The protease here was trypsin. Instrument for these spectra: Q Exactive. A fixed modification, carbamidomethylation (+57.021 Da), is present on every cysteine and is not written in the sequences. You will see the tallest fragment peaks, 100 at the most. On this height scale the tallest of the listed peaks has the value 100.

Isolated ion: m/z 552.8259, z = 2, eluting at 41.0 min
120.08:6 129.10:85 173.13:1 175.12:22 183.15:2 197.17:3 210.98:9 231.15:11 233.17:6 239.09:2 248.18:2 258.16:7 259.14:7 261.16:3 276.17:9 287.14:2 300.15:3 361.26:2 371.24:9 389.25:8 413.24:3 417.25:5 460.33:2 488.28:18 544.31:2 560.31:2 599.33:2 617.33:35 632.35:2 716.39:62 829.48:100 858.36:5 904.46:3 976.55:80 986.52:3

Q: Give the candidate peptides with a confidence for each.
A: KFIVEAIER (near certain)

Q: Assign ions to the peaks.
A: [(175.12, "y(1)"), (417.25, "y(3)"), (488.28, "y(4)"), (617.33, "y(5)"), (716.39, "y(6)"), (829.48, "y(7)"), (976.55, "y(8)"), (276.17, "b(2)"), (389.25, "b(3)"), (287.14, "y(2)-NH3"), (258.16, "b(2)-H2O"), (259.14, "b(2)-NH3"), (371.24, "b(3)-H2O"), (248.18, "a(2)"), (361.26, "a(3)"), (544.31, "p-NH3++"), (233.17, "internal FI-CO"), (261.16, "internal FI"), (300.15, "internal VEA"), (413.24, "internal IVEA"), (120.08, "imm. F")]

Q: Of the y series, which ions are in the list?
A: y1, y3, y4, y5, y6, y7 and y8.

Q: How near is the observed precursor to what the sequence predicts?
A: A theoretical m/z of 552.8242 puts the error at +3.0 ppm.

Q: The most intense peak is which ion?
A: You are looking at y(7) at m/z 829.48, which corresponds to the last 7 residues (IVEAIER), charge 1+.

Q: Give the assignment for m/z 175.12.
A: The signal at m/z 175.12 is annotated y(1): the last residue (R), charge 1+.